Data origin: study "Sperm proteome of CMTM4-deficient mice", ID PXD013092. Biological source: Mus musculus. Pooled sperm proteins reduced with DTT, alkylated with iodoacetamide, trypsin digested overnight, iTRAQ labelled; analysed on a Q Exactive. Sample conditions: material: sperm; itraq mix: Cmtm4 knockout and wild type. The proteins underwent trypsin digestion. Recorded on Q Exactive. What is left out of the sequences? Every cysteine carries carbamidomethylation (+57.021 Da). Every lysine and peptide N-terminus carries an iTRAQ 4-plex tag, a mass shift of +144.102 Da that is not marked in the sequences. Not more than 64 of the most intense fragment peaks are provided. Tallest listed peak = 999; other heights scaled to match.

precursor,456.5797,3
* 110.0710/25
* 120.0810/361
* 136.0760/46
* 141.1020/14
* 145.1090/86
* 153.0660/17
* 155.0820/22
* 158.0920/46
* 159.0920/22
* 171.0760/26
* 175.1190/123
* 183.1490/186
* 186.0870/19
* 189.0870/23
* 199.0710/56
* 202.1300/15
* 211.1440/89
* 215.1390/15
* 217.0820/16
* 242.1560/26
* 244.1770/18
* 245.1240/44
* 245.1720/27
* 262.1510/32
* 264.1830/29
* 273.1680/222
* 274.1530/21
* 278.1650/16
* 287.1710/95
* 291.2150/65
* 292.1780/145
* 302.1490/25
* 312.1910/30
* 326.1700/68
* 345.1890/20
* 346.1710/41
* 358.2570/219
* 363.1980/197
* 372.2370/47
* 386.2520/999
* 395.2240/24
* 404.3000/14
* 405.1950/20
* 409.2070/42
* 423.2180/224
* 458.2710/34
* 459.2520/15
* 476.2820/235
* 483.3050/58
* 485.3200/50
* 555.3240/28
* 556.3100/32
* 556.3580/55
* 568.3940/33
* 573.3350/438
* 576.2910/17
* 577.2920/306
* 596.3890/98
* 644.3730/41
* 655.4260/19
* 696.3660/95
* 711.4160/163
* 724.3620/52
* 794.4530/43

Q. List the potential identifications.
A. FMPGFAPLTSR
Probability: 99%

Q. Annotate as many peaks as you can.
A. 120.08 F immonium | 145.11 intact tag | 155.08 int PG | 158.09 y1-NH3 | 171.08 int TS-H2O | 175.12 y1 | 183.15 int PL-CO | 189.09 int TS | 211.14 int PL | 215.14 int LT | 245.12 y2-NH3 | 262.15 y2 | 264.18 a1 | 278.17 y5-H2O(2+) | 287.17 y5(2+) | 292.18 b1 | 302.15 int PGF | 312.19 int PLT | 345.19 y3-H2O | 346.17 y3-NH3 | 363.20 y3 | 395.22 a2 | 423.22 b2 | 458.27 y4-H2O | 459.25 y4-NH3 | 476.28 y4 | 555.32 y5-H2O | 556.31 y5-NH3 | 573.34 y5 | 577.29 b4 | 644.37 y6 | 696.37 a5 | 724.36 b5

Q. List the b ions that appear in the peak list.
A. b1, b2, b4 and b5.

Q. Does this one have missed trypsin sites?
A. No, none.

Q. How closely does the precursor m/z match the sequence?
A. That is an error of -1.2 ppm, since the calculated m/z is 456.5803.